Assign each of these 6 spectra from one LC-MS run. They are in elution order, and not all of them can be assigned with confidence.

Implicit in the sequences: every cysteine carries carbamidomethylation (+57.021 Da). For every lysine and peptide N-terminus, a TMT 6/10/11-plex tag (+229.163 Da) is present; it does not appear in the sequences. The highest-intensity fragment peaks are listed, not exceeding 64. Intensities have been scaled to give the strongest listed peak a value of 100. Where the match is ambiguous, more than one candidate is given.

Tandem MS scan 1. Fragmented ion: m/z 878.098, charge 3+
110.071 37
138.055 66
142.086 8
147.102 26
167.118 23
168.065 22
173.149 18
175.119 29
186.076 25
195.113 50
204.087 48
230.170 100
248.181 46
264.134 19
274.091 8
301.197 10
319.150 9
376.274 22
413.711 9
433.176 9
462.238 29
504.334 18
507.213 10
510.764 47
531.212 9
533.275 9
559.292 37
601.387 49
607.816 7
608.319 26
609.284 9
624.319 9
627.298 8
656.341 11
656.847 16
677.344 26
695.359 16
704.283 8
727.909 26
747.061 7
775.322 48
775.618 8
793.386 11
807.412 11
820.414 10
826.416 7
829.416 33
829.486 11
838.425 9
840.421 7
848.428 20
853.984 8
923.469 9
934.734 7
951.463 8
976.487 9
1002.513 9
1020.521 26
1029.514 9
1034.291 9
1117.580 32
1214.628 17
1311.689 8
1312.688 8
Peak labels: 175.119 -> y1; 826.416 -> y8; 413.711 -> y8(2+); 923.469 -> y9; 462.238 -> y9(2+); 1020.521 -> y10; 510.764 -> y10(2+); 1117.580 -> y11; 559.292 -> y11(2+); 1214.628 -> y12; 607.816 -> y12(2+); 1311.689 -> y13; 656.341 -> y13(2+); 704.283 -> b4; 775.322 -> b5; 1002.513 -> y10-H2O; 677.344 -> b5-H3PO4; 1029.514 -> b9-H3PO4; 230.170 -> intact tag; 656.847 -> y13(2+)+i; 1312.688 -> y13+i
Ranking:
1. SS(ph)YGAPPSAPPPPPPPPPQGGSQR (confidence 0.45)
2. S(ph)SYGAPPSAPPPPPPPPPQGGSQR (confidence 0.35)
3. SSYGAPPS(ph)APPPPPPPPPQGGSQR (confidence 0.05)
Protein match: Transmembrane protein 121B (Tmem121b, Q99MX7)
Taxon: Mus musculus

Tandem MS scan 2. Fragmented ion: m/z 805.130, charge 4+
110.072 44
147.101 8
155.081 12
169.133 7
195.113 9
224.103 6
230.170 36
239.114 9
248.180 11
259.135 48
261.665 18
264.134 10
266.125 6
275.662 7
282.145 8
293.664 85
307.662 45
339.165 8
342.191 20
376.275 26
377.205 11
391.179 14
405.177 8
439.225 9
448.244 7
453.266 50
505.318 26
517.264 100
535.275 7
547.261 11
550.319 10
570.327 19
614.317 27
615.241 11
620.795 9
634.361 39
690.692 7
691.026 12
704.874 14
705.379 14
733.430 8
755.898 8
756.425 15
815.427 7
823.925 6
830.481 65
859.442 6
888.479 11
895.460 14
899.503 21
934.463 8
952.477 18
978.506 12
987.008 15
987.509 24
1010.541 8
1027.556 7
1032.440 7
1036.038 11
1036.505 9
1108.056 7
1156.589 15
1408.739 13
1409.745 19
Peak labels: 376.275 -> y1; 505.318 -> y2; 634.361 -> y3; 733.430 -> y4; 830.481 -> y5; 377.205 -> b1; 448.244 -> b2; 615.241 -> b3; 899.503 -> y6-H3PO4; 1027.556 -> y7-H3PO4; 1408.739 -> y10-H3PO4; 704.874 -> y10-H3PO4(2+); 823.925 -> y12-H3PO4(2+); 859.442 -> y13-H3PO4(2+); 987.008 -> y16-H3PO4(2+); 517.264 -> b3-H3PO4; 614.317 -> b4-H3PO4; 895.460 -> b7-H3PO4; 952.477 -> b8-H3PO4; 1032.440 -> b8-H2O; 155.081 -> int GP; 195.113 -> int PP; 239.114 -> int HT; 264.134 -> int PPS-H2O; 266.125 -> int HQ; 282.145 -> int PPS; 339.165 -> int PPSG; 110.072 -> Imm-H; 230.170 -> intact tag; 705.379 -> y10-H3PO4(2+)+i; 987.509 -> y16-H3PO4(2+)+i; 1409.745 -> y10-H3PO4+i
Ranking:
1. M(ox)AS(ph)PPPSGPPSAAHTPFHQS(ph)PVEEK (confidence 0.99)
Mods: oxidation on M1, phosphorylation on S3 and phosphorylation on S20
Formula: C130[13C]8H213N33[15N]2O47P2S
Theoretical neutral mass: 3216.4758 Da
Protein match: Microtubule-associated protein 1A (Map1a, Q9QYR6)
Taxon: Mus musculus
Residues whose order the peaks leave open: P4-S20

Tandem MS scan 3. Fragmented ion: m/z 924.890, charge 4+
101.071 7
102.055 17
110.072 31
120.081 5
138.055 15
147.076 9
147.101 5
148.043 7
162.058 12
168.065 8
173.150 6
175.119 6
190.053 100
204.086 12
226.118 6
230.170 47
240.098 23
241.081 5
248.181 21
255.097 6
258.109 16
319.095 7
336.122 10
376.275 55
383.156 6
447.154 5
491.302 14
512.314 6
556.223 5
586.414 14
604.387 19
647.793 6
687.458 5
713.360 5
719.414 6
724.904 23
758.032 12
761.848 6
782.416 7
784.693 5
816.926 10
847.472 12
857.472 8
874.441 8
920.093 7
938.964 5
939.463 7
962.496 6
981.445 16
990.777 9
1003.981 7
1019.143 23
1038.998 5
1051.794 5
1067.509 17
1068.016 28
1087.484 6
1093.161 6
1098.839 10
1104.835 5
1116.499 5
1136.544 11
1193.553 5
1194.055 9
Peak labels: 175.119 -> y1; 647.793 -> b10(2+); 761.848 -> b12(2+); 512.314 -> b3-H3PO4; 101.071 -> Imm-Q; 102.055 -> Imm-E; 230.170 -> intact tag
Ranking:
1. RGS(ph)PGGVEMNVELPQQEGDDDDDEDEEAAAGR (confidence 0.60)
2. NCVDHDECTTTNM(ox)CLNGMCINEDGSFK (confidence 0.05)

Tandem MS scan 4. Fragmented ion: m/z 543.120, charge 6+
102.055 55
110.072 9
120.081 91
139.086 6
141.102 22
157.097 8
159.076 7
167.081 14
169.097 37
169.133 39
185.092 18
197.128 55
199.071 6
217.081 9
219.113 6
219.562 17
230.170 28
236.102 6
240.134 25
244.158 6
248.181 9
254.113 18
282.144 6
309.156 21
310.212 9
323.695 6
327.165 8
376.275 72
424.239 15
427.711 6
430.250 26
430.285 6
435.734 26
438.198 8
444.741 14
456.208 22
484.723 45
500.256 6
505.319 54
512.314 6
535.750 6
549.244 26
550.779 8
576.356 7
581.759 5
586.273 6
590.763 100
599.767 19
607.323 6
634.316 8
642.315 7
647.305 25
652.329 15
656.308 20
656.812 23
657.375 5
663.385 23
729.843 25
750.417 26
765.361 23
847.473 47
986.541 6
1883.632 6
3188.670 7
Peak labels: 376.275 -> y1; 505.319 -> y2; 576.356 -> y3; 663.385 -> y4; 750.417 -> y5; 847.473 -> y6; 424.239 -> y6(2+); 484.723 -> b7(2+); 549.244 -> b8(2+); 599.767 -> b9(2+); 656.308 -> b10(2+); 729.843 -> b11(2+); 765.361 -> b12(2+); 244.158 -> y2-H2O(2+); 512.314 -> b3-H2O; 435.734 -> b7-H3PO4(2+); 500.256 -> b8-H3PO4(2+); 550.779 -> b9-H3PO4(2+); 590.763 -> b9-H2O(2+); 607.323 -> b10-H3PO4(2+); 647.305 -> b10-H2O(2+); 141.102 -> int PA-CO; 157.097 -> int PS-CO; 159.076 -> int AS; 167.081 -> int PS-H2O; 169.097 -> int PA; 169.133 -> int PV-CO; 185.092 -> int PS; 197.128 -> int PV; 199.071 -> int SE-H2O; 217.081 -> int SE; 219.113 -> int FA; 240.134 -> int PAA; 310.212 -> int PVI; 327.165 -> int PAAS; 456.208 -> int PAASE; 102.055 -> Imm-E; 120.081 -> Imm-F; 230.170 -> intact tag; 656.812 -> b10(2+)+i
Ranking:
1. RGSGS(ph)VDETLFALPAASEPVIPSSAEK (confidence 0.60)
2. RGS(ph)GSVDETLFALPAASEPVIPSSAEK (confidence 0.25)
Protein match: Reticulon-4 (Rtn4, Q99P72)
Taxon: Mus musculus

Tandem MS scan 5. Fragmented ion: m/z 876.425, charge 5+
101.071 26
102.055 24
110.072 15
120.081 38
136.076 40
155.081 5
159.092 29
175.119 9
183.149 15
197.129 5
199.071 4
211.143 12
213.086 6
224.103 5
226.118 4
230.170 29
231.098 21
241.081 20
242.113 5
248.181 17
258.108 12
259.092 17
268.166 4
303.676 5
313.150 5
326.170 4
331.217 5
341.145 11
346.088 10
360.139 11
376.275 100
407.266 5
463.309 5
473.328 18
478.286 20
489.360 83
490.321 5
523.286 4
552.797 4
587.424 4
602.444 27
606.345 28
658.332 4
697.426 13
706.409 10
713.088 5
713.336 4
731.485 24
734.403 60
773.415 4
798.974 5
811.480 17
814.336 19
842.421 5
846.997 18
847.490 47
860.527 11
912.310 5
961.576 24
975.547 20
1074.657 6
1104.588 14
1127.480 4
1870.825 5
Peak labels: 376.275 -> y1; 489.360 -> y2; 602.444 -> y3; 731.485 -> y4; 860.527 -> y5; 961.576 -> y6; 1074.657 -> y7; 798.974 -> y13(2+); 331.217 -> b1; 478.286 -> b2; 606.345 -> b3; 734.403 -> b4; 847.490 -> b5; 975.547 -> b6; 1104.588 -> b7; 1870.825 -> b13; 706.409 -> a4; 155.081 -> int PG; 183.149 -> int PL-CO; 211.143 -> int PL; 213.086 -> int DP; 224.103 -> int PGS-H2O; 226.118 -> int PQ; 231.098 -> int TE; 241.081 -> int EE-H2O; 242.113 -> int PGS; 258.108 -> int QE; 259.092 -> int EE; 268.166 -> int GPL; 313.150 -> int PSAG; 341.145 -> int PQD; 346.088 -> int DDD; 360.139 -> int TEE; 523.286 -> int PSAGPL; 101.071 -> Imm-Q; 102.055 -> Imm-E; 120.081 -> Imm-F; 136.076 -> Imm-Y; 230.170 -> intact tag
Ranking:
1. TFQQIQEEEDDDYPGSYS(ph)PQDPSAGPLLTEELIK (confidence 0.60)
2. TFQQIQEEEDDDYPGS(ph)YSPQDPSAGPLLTEELIK (confidence 0.15)
3. TFQQIQEEEDDDYPGSY(ph)SPQDPSAGPLLTEELIK (confidence 0.10)
Protein match: Regulation of nuclear pre-mRNA domain-containing protein 1B (Rprd1b, Q9CSU0)
Taxon: Mus musculus

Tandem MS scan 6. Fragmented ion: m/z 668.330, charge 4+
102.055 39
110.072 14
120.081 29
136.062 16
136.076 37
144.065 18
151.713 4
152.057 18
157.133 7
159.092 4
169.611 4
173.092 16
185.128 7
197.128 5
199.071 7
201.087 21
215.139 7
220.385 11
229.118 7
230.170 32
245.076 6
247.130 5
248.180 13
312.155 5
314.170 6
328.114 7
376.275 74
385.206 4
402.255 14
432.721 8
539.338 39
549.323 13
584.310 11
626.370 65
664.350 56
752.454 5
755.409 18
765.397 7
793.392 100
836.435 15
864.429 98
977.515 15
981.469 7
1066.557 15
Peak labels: 376.275 -> y1; 539.338 -> y2; 626.370 -> y3; 755.409 -> y4; 402.255 -> b2; 549.323 -> b3; 664.350 -> b4; 793.392 -> b5; 864.429 -> b6; 977.515 -> b7; 1066.557 -> y7-H3PO4; 584.310 -> y8-H3PO4(2+); 765.397 -> a5; 836.435 -> a6; 157.133 -> int AI-CO; 173.092 -> int EA-CO; 185.128 -> int AI; 197.128 -> int TL-H2O; 201.087 -> int EA; 215.139 -> int TL; 229.118 -> int LD; 245.076 -> int DE; 314.170 -> int EAI; 385.206 -> int EAIA; 102.055 -> Imm-E; 120.081 -> Imm-F; 136.076 -> Imm-Y; 230.170 -> intact tag
Ranking:
1. TAFDEAIAELDTLS(ph)EESYK (confidence 0.90)
2. TAFDEAIAELDT(ph)LSEESYK (confidence 0.05)
Mods: phosphorylation on S14
Formula: C109[13C]8H183N22[15N]2O44P
Theoretical neutral mass: 2669.2767 Da
Protein match: 14-3-3 protein zeta/delta (Ywhaz, P63101)
Taxon: Mus musculus
Residues whose order the peaks leave open: T1-A2, A8-E15

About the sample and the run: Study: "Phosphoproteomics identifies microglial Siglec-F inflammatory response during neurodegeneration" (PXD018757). Organism: Mus musculus. Phosphoproteomics of mouse models of neurodegeneration (CK-p25, 5XFAD, Tau P301S) in hippocampus and cortex, compared with wild-type or control mice. TMT-multiplexed peptides were enriched for phosphotyrosine, MAPK/CDK substrate motifs or global phosphopeptides. Experimental condition: method: TMT labelled, phosphopeptide enrichment, LC-MS/MS. The peptides result from digestion with trypsin. These are HCD spectra.